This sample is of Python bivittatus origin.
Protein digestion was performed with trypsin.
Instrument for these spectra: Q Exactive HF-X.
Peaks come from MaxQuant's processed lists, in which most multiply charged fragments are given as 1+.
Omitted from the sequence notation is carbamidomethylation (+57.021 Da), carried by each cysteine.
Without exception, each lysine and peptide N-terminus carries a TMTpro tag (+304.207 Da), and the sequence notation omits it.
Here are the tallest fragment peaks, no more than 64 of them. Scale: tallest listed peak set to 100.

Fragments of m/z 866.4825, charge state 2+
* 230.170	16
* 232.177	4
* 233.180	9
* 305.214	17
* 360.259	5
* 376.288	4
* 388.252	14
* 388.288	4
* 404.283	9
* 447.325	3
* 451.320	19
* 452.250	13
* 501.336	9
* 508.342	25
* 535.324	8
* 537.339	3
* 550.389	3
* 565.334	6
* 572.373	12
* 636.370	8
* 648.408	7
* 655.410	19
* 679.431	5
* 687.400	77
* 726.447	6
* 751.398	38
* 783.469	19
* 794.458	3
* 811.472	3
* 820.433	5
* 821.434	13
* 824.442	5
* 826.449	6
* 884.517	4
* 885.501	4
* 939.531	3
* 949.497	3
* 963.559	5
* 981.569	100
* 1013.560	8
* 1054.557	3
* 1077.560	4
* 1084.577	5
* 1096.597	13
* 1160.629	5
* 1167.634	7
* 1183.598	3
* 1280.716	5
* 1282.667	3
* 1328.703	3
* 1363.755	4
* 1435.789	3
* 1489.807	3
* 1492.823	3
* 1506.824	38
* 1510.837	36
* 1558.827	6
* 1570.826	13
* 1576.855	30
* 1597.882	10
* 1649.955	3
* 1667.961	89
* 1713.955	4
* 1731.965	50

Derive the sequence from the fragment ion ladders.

Precursor record: m/z 866.4825 | charge 2+ | neutral mass 1730.950 Da.

y series, read from the C-terminus, starting from water plus a proton (19.018):
y1 451.320: +432.302 = K(+304.21)
y2 508.342: +57.022 = G
y3 655.410: +147.068 = F
y4 726.447: +71.037 = A
y5 783.469: +57.022 = G
y6 884.517: +101.048 = T
y7 981.569: +97.052 = P
y8 1096.597: +115.028 = D
y9 1167.634: +71.037 = A
y10 1280.716: +113.082 = L/I
MH+ - last y ion: 451.24 = M(+15.99) with the terminal +304.21

From the N-terminus, the b series, with one proton (1.007) as its origin:
b1 452.250: +451.243 = M(+15.99) with the terminal +304.21
b2 565.334: +113.084 = L/I
b3 636.370: +71.036 = A
b4 751.398: +115.028 = D
b6 949.497: +198.099 = a gap consistent with P + T
b(n) 1077.560: +128.063 = a gap consistent with Q, or A + G
Mass difference, last b ion to MH+ minus H2O: 636.39 = a gap that this step does not resolve

The peptide comes out as M(+15.99)LADPTGAFGK, calculated mass 1730.952 Da. Note that the steps do not separate L from I.

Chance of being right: 99%
Fragment assignments:
cleaved tag 305.214
y1 451.320
b1 452.250
b2-CH4SO 501.336
y2 508.342
a2 537.339
b2 565.334
b3-CH4SO 572.373
b3 636.370
y3 655.410
b4-CH4SO 687.400
y4 726.447
b4 751.398
y5 783.469
y6 884.517
b6-CH4SO 885.501
b6 949.497
y7-H2O 963.559
y7 981.569
b8-CH4SO 1013.560
b8 1077.560
y8 1096.597
b9-CH4SO 1160.629
y9 1167.634
y10 1280.716
prec 1731.965